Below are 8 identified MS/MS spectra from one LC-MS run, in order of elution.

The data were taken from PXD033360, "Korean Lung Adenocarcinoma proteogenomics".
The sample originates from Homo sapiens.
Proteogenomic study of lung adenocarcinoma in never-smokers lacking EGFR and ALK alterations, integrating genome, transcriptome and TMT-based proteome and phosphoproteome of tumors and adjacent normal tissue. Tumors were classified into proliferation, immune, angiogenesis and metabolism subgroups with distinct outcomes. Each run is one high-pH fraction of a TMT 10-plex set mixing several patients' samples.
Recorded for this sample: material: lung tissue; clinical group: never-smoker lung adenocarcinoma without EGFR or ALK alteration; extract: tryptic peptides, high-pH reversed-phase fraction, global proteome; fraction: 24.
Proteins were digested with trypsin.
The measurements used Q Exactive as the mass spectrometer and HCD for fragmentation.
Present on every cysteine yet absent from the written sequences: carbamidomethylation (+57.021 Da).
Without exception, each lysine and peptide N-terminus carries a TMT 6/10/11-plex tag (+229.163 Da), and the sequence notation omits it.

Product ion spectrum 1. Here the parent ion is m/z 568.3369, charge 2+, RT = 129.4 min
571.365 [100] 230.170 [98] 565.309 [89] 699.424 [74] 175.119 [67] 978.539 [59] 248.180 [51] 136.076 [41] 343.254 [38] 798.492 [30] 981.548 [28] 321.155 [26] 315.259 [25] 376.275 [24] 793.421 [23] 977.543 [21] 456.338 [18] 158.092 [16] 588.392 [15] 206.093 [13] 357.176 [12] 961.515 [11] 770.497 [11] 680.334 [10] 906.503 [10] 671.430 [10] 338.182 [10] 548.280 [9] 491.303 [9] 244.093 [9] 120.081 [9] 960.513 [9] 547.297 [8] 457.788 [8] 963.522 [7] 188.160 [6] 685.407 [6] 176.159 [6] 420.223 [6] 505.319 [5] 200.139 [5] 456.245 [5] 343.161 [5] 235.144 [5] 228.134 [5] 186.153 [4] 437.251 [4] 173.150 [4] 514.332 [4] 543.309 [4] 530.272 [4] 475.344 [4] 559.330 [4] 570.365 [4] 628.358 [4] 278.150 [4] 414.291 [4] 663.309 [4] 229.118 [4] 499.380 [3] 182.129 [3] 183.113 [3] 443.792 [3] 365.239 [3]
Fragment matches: y1 = 175.12; y2 = 338.18; y3 = 437.25; y4 = 565.31; y5 = 680.33; y6 = 793.42; b1 = 343.25; b2 = 456.34; b3 = 571.37; b4 = 699.42; b5 = 798.49; y1-NH3 = 158.09; y2-NH3 = 321.16; y3-NH3 = 420.22; y4-H2O = 547.30; y4-NH3 = 548.28; y5-NH3 = 663.31; a1 = 315.26; a4 = 671.43; a5 = 770.50; precursor-H2O++ = 559.33; int QV-CO = 200.14; int QV = 228.13; int ID = 229.12; int DQ = 244.09; int DQV = 343.16; int IDQ = 357.18; int IDQV = 456.25; Y immonium = 136.08; whole tag = 230.17
Best match: IIDQVYR
P(correct): 0.99
PTMs: only the fixed ones
Formula: C49[13C]4H87N12[15N]O14
Monoisotopic mass: 1134.6600 Da
Precursor neutral mass: 1134.659 Da

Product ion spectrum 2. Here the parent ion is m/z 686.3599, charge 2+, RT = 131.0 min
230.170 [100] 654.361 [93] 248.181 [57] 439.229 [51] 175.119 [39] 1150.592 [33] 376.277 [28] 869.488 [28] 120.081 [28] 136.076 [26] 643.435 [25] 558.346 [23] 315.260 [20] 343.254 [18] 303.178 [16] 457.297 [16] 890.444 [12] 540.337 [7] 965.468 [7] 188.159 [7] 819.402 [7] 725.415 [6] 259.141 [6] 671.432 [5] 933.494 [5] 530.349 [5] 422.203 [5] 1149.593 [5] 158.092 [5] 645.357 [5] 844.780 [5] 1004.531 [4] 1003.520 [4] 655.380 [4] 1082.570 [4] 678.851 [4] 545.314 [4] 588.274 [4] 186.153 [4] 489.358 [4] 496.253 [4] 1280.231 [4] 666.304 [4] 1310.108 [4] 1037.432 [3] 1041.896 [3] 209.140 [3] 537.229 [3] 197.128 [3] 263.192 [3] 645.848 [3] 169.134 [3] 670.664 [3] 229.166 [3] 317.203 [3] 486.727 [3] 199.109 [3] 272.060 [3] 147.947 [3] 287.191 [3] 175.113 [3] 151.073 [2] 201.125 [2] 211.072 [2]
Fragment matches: y1 = 175.12; y3 = 439.23; b1 = 343.25; b2 = 457.30; b3 = 558.35; b4 = 671.43; b6 = 933.49; y1-NH3 = 158.09; y2-NH3 = 259.14; y3-NH3 = 422.20; y4-NH3 = 537.23; y8-CH4SO = 965.47; b3-H2O = 540.34; b6-CH4SO = 869.49; a1 = 315.26; a3 = 530.35; a4 = 643.44; precursor-CH4SO++ = 654.36; Y immonium = 136.08; whole tag = 230.17
Best match: LNTIM[Oxidation]DYTR
P(correct): 0.99
PTMs: oxidation on M5
Formula: C56[13C]4H99N14[15N]O19S
Monoisotopic mass: 1370.7067 Da
Precursor neutral mass: 1370.705 Da

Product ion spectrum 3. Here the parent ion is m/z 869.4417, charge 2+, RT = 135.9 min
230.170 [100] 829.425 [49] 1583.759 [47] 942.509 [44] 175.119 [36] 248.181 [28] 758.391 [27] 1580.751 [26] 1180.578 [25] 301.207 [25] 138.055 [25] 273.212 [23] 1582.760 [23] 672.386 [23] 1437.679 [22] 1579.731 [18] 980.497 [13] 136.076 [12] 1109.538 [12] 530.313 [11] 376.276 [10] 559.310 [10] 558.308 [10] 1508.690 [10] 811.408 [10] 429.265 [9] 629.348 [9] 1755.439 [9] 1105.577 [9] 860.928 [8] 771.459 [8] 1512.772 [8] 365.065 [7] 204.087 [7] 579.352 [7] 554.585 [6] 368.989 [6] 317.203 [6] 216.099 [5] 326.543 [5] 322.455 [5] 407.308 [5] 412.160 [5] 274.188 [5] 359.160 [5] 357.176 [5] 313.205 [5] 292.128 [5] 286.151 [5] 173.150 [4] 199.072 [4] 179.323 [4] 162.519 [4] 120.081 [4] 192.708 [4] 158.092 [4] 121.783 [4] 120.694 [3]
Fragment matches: y1 = 175.12; y2 = 274.19; y8 = 980.50; y9 = 1109.54; y10 = 1180.58; y12 = 1437.68; b1 = 301.21; b2 = 429.27; b3 = 558.31; b4 = 629.35; b5 = 758.39; b6 = 829.43; b7 = 942.51; b8 = 1105.58; y1-NH3 = 158.09; b6-H2O = 811.41; a1 = 273.21; a3 = 530.31; precursor-NH3++ = 860.93; int YQ = 292.13; Y immonium = 136.08; whole tag = 230.17
Best match: AQEAEALYQACVR
P(correct): 0.99
PTMs: only the fixed ones
Formula: C71[13C]4H121N20[15N]O24S
Monoisotopic mass: 1736.8719 Da
Precursor neutral mass: 1736.869 Da

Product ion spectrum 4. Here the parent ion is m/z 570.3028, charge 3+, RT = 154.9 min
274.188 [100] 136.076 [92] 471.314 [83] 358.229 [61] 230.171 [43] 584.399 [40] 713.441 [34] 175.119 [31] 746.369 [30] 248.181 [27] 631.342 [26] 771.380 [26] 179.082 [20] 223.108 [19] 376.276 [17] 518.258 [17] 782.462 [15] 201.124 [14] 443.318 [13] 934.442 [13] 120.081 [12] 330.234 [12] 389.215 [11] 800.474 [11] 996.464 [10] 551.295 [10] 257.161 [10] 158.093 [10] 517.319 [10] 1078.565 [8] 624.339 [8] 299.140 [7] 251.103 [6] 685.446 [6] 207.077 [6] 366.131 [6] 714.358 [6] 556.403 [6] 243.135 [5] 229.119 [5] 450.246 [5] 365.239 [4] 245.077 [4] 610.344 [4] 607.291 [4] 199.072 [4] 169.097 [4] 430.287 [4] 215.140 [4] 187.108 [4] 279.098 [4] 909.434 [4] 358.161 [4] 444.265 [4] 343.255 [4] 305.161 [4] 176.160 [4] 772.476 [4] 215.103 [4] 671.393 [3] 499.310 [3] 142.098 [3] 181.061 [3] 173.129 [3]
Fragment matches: y1 = 175.12; y2 = 274.19; y3 = 389.22; y4 = 518.26; y5 = 631.34; y6 = 746.37; y7 = 909.43; y8 = 996.46; b1 = 358.23; b2 = 471.31; b3 = 584.40; b4 = 713.44; b5 = 800.47; b7 = 1078.57; y1-NH3 = 158.09; y2-NH3 = 257.16; b5-H2O = 782.46; a1 = 330.23; a2 = 443.32; a3 = 556.40; a4 = 685.45; a5 = 772.48; int DV-CO = 187.11; int DI-CO = 201.12; int DV = 215.10; int LE-CO = 215.14; int SY-CO = 223.11; int DI = 229.12; int LE = 243.14; int ED = 245.08; int SY = 251.10; int YD = 279.10; int DIE = 358.16; int SYD = 366.13; Y immonium = 136.08; whole tag = 230.17
Best match: QLLESYDIEDVR
P(correct): 0.99
PTMs: only the fixed ones
Formula: C72[13C]4H122N17[15N]O26
Monoisotopic mass: 1707.8882 Da
Precursor neutral mass: 1707.887 Da

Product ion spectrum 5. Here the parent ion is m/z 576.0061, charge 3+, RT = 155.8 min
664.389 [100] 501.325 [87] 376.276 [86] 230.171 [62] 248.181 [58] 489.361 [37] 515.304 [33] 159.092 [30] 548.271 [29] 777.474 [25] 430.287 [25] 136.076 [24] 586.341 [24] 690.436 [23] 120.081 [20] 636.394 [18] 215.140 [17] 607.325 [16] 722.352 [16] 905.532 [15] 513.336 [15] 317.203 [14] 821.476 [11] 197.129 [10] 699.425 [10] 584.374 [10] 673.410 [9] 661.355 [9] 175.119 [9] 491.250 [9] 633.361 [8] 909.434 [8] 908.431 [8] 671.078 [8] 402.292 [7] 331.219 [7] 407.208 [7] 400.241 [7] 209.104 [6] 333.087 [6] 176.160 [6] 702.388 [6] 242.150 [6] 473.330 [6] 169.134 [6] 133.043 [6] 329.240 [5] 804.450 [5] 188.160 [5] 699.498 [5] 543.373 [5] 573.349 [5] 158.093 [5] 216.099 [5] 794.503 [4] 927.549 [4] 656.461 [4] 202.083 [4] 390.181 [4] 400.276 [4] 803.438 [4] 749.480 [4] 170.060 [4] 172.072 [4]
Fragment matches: y1 = 376.28; y2 = 489.36; y4 = 690.44; y5 = 821.48; b1 = 317.20; b2 = 430.29; b3 = 501.33; b4 = 664.39; b5 = 777.47; b6 = 905.53; y4-NH3 = 673.41; y5-NH3 = 804.45; a2 = 402.29; a3 = 473.33; a4 = 636.39; a5 = 749.48; int NS = 202.08; int LQ = 242.15; Y immonium = 136.08; whole tag = 230.17
Best match: SIAYLQMNSLK
P(correct): 0.99
PTMs: only the fixed ones
Formula: C72[13C]8H134N16[15N]2O21S
Monoisotopic mass: 1724.9901 Da
Precursor neutral mass: 1724.996 Da

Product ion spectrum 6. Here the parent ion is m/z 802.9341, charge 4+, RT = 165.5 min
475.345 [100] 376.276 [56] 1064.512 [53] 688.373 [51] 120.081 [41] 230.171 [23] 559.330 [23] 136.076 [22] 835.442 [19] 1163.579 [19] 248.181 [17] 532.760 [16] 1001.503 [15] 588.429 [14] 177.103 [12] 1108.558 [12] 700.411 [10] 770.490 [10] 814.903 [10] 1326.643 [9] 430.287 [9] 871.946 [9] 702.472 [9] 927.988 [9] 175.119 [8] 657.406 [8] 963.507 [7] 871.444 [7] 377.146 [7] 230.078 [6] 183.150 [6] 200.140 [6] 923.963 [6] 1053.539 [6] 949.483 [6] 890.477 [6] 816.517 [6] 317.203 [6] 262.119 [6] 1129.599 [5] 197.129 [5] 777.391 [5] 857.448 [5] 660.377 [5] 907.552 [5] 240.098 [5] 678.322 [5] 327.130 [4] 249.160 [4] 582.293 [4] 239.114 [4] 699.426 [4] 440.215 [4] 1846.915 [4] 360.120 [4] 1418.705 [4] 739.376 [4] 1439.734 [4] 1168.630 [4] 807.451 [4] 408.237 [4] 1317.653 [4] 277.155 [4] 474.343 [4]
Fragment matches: y1 = 376.28; y2 = 475.35; y3 = 588.43; y4 = 702.47; y5 = 816.52; b1 = 317.20; b2 = 430.29; b3 = 559.33; b4 = 688.37; b5 = 835.44; b6 = 949.48; b7 = 1064.51; b8 = 1163.58; b9 = 1326.64; b10 = 1439.73; a4 = 660.38; a5 = 807.45; int ND = 230.08; int TH = 239.11; int YL-CO = 249.16; int FN = 262.12; int YL = 277.16; int FND = 377.15; F immonium = 120.08; Y immonium = 136.08; whole tag = 230.17
Best match: SLEEFNDVYLVTHLM[Oxidation]GADLNNIVK
P(correct): 0.90
PTMs: oxidation on M15
Formula: C138[13C]8H232N32[15N]2O44S
Monoisotopic mass: 3207.6891 Da
Precursor neutral mass: 3207.707 Da

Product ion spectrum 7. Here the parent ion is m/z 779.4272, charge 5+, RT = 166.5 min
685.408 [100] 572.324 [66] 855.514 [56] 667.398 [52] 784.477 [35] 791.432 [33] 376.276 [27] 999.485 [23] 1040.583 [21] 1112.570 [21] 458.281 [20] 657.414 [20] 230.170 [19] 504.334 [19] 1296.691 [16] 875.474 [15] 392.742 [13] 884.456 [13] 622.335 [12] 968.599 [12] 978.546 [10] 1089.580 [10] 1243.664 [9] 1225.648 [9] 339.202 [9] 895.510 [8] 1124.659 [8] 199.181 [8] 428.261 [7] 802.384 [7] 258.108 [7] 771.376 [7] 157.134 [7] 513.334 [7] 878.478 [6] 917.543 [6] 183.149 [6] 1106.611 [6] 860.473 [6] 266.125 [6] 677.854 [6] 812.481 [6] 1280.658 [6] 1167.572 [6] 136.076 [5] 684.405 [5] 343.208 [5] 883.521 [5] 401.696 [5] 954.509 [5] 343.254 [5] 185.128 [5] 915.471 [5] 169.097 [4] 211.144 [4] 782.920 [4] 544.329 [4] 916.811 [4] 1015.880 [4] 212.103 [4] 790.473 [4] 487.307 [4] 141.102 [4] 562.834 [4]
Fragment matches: y1 = 376.28; y2 = 504.33; y3 = 667.40; y5 = 895.51; b1 = 343.25; b2 = 458.28; b3 = 572.32; b4 = 685.41; b5 = 784.48; b6 = 855.51; b7 = 968.60; b12++ = 790.47; b17++ = 1040.58; y2-NH3 = 487.31; y5-NH3 = 878.48; y6-CH4SO = 978.55; y7-CH4SO = 1106.61; y8-CH4SO = 1243.66; a3 = 544.33; a4 = 657.41; int PA-CO = 141.10; int AI-CO = 157.13; int PA = 169.10; int PL-CO = 183.15; int AI = 185.13; int PL = 211.14; int QH = 266.13; int PLQ = 339.20; Y immonium = 136.08; whole tag = 230.17
Best match: LDNLVAILDINRLGQSDPAPLQHQM[Oxidation]DIYQK
P(correct): 0.90
PTMs: oxidation on M25
Formula: C166[13C]8H284N44[15N]2O52S
Monoisotopic mass: 3892.0923 Da
Precursor neutral mass: 3892.100 Da

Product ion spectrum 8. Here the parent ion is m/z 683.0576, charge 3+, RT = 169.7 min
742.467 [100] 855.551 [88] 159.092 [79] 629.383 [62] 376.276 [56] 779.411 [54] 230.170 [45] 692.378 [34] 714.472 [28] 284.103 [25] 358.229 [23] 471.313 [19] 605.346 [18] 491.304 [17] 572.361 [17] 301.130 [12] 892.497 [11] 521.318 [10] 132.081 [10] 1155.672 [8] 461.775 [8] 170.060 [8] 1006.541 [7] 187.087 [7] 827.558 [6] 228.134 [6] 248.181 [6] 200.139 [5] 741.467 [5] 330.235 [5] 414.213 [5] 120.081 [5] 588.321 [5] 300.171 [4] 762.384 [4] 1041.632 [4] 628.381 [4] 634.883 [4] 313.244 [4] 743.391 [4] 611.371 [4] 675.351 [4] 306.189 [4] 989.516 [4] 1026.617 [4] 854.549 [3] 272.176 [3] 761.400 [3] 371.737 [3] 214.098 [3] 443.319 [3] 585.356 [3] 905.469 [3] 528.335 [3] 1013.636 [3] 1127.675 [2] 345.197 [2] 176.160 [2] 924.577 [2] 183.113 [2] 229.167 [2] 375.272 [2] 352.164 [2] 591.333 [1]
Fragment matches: y1 = 376.28; y2 = 491.30; y3 = 605.35; y4 = 692.38; y5 = 779.41; y6 = 892.50; y7 = 1006.54; b1 = 358.23; b2 = 471.31; b3 = 572.36; b4 = 629.38; b5 = 742.47; b6 = 855.55; b7 = 1041.63; b8 = 1155.67; y3-NH3 = 588.32; y4-NH3 = 675.35; y5-H2O = 761.40; y5-NH3 = 762.38; y7-NH3 = 989.52; b4-H2O = 611.37; a1 = 330.24; a2 = 443.32; a5 = 714.47; a6 = 827.56; a7 = 1013.64; a8 = 1127.68; int NL-CO = 200.14; int NL = 228.13; int LW-CO = 272.18; int LW = 300.17; int WN = 301.13; int LWN = 414.21; W immonium = 159.09; whole tag = 230.17
Best match: QITGLLWNLSSNDK
P(correct): 0.99
PTMs: only the fixed ones
Formula: C86[13C]8H153N21[15N]2O27
Monoisotopic mass: 2046.1515 Da
Precursor neutral mass: 2046.151 Da